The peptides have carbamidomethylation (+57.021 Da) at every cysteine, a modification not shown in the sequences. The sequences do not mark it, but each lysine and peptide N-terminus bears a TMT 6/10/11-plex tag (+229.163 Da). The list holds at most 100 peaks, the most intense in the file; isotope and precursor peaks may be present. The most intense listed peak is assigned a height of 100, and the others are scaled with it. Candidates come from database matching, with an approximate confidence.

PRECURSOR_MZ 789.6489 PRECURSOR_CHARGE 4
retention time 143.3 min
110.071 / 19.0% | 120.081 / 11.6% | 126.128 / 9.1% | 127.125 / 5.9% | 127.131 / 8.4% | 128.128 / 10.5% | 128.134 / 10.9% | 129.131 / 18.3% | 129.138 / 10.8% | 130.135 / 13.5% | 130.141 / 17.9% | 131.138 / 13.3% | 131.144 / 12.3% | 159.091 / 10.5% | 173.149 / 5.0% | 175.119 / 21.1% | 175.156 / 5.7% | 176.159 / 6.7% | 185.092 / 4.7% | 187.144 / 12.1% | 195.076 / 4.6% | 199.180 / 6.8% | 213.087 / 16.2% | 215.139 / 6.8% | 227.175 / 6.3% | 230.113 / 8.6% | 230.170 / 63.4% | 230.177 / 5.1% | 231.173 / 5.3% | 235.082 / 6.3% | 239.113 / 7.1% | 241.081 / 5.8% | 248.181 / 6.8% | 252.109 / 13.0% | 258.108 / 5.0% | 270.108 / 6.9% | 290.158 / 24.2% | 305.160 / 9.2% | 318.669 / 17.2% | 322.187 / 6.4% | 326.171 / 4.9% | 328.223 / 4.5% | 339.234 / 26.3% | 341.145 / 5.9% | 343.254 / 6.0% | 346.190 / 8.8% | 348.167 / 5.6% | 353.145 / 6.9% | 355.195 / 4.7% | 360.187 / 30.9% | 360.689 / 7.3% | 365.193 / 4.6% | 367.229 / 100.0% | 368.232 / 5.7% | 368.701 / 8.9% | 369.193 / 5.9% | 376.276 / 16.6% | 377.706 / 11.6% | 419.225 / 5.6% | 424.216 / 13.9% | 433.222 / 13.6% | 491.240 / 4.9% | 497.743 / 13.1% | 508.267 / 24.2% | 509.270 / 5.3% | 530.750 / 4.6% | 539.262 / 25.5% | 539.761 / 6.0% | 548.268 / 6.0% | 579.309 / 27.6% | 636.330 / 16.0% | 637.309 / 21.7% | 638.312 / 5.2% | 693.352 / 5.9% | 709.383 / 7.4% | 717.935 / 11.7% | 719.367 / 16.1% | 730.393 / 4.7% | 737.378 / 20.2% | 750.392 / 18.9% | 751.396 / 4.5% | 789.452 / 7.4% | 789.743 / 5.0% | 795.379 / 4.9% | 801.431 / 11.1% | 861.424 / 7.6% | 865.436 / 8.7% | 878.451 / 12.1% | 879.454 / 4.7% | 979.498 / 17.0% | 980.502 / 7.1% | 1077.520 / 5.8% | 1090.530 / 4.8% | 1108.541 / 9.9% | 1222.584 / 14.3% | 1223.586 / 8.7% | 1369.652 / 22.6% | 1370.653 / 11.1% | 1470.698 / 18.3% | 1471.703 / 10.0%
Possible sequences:
1. EYGGTAGELDITAWNAVLLASEEDFVR, probability 0.60
2. HPNGTQETILLNHTFNETQIEWFR with an M+1 precursor, probability 0.15
3. other, probability 0.25
More than one peptide fits the precursor and some of the fragments.
Peak annotations (best match): 579.31 -> b3 | 175.12 -> y1 | 737.38 -> b5 | 129.13 -> reporter ion | 130.14 -> reporter ion | 719.37 -> b5-H2O | 636.33 -> b4 | 1222.58 -> b10 | 130.14 -> reporter ion | 131.14 -> reporter ion | 131.14 -> reporter ion | 120.08 -> F immonium | 128.13 -> reporter ion | 129.14 -> reporter ion | 128.13 -> reporter ion | 159.09 -> W immonium | 126.13 -> reporter ion | 865.44 -> b7 | 1223.59 -> b10 13C | 127.13 -> reporter ion | 709.38 -> a5 | 127.13 -> reporter ion

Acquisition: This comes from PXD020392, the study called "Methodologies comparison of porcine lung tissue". The biological material was derived from Sus scrofa domesticus. Conditions of this sample: material: lung tissue; tmt mix: control and hydrogen sulfide inhalation lung samples; fraction: fraction 4. Protein cleavage by trypsin. The measurements used Orbitrap Fusion Lumos as the mass spectrometer and HCD for fragmentation.